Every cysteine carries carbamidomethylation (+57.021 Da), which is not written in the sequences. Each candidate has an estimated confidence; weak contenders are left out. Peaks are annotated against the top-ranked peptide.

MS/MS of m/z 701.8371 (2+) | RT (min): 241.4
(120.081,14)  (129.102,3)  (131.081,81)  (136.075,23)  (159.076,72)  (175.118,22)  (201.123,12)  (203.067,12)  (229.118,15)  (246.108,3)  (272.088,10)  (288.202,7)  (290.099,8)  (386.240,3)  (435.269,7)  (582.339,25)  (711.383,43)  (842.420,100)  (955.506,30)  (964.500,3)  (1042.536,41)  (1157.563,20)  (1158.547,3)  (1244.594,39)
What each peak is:
- 175.118: y1 +R
- 288.202: y2 +L
- 435.269: y3 +F
- 582.339: y4 +F
- 711.383: y5 +E
- 842.420: y6 +M
- 955.506: y7 +L
- 1042.536: y8 +S
- 1157.563: y9 +D
- 1244.594: y10 +S
- 159.076: b2 +SA
- 246.108: b3 +S
- 131.081: a2
- 201.123: int. SL
- 203.067: int. SD
- 272.088: int. SDS-18
- 290.099: int. SDS
- 120.081: imm(F)
Sequence: SASDSLMEFFLR (0.99)
Modifications: none
Molecular formula: C62H95N15O20S
Monoisotopic mass: 1401.6599 Da
Precursor mass error: -0.1 ppm
Intensity explained: 92%
Source protein: Uncharacterized protein (PP_1959, Q88LH3)
Protein's organism: Pseudomonas putida
Observed mass: 1401.660 Da
Stretches of unproven order: S1-A2

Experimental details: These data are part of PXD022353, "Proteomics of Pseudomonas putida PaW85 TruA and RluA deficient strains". Origin (species): Pseudomonas putida KT2440. Conditions of this sample: strain: PaW85 (KT2440 isogenic); material: whole cells; genotype: wild type; medium: M9 glucose + casamino acids; time: mid-log phase. Digestion: trypsin. Mass spectrometer used: LTQ Orbitrap XL.